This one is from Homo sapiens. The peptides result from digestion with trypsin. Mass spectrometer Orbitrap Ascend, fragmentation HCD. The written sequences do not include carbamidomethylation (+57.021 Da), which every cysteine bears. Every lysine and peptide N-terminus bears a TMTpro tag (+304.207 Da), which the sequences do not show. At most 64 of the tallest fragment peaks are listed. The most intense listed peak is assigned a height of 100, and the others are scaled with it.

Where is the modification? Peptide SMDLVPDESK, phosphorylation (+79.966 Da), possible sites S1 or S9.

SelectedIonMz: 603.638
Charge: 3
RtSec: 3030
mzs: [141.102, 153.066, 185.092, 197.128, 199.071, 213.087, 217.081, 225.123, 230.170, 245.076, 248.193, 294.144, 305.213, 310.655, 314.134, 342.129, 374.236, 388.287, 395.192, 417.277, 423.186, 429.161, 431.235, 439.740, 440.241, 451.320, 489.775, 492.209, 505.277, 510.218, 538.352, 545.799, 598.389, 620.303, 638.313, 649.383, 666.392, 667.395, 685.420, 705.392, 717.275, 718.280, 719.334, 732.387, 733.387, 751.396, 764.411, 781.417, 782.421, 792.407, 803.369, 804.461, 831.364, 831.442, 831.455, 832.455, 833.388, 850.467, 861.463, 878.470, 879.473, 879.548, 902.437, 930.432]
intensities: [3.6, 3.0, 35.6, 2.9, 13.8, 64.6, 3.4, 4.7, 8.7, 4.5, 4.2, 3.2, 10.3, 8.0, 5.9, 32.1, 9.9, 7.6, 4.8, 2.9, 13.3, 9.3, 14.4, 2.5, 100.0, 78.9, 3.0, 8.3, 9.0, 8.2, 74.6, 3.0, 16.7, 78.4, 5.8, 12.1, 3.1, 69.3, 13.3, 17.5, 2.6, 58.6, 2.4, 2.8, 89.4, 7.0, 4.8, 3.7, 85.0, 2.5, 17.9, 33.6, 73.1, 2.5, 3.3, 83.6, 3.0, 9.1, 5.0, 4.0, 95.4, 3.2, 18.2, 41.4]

The modified residue is S1: S[+79.9663]MDLVPDESK. Putting the modification on S1 matches y5(2+) at 440.241, y4 at 782.421 and y5 at 879.473; putting it on S9 does not.

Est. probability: 99%
Identified fragments:
| m/z | ion |
|---|---|
| 185.092 | internal-PD-CO |
| 197.128 | internal-VP |
| 199.071 | internal-ES-H2O |
| 213.087 | internal-PD |
| 217.081 | internal-ES |
| 245.076 | internal-DE |
| 305.213 | intact tag |
| 342.129 | internal-PDE |
| 429.161 | internal-PDES |
| 431.235 | y5-H2O(2+) |
| 440.241 | y5(2+) |
| 451.320 | y1 |
| 489.775 | y6(2+) |
| 505.277 | b2-H3PO4 |
| 538.352 | y2 |
| 620.303 | b3-H3PO4 |
| 649.383 | y3-H2O |
| 667.395 | y3 |
| 718.280 | b3 |
| 733.387 | b4-H3PO4 |
| 764.411 | y4-H2O |
| 782.421 | y4 |
| 803.369 | a4 |
| 831.364 | b4 |
| 832.455 | b5-H3PO4 |
| 861.463 | y5-H2O |
| 879.473 | y5 |
| 902.437 | a5 |
| 930.432 | b5 |